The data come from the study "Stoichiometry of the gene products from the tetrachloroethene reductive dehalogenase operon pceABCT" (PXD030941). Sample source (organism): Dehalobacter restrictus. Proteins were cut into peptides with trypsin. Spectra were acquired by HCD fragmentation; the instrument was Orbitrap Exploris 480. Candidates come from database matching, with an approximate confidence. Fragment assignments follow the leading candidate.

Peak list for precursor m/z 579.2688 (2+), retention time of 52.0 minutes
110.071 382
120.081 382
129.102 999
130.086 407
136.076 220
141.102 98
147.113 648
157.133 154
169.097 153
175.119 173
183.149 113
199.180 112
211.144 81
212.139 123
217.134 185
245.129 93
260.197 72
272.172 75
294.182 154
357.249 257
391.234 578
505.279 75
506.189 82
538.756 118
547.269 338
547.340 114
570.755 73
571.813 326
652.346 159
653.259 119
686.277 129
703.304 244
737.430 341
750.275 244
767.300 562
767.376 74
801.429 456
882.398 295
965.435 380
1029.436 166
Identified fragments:
  120.081 imm. F
  129.102 y1-H2O+
  130.086 y1-NH3+
  136.076 imm. Y
  147.113 y1+
  294.182 y2+
  391.234 y3+
  505.279 y4+
  570.755 parent-NH3++
  653.259 b5+
  750.275 b6-NH3+
  767.300 b6+
  1029.436 y8+
Hits:
  KMDDYNPFK | 0.99
PTMs: none
Share of listed intensity explained: 47%
Protein match: Cell division protein FtsZ (ftsZ, A0A857DJR7)
Protein positions: 333-341
Precursor neutral mass: 1156.523 Da
Termini: one end was not made by the enzyme
Order not fixed by the main ion series: M2-Y5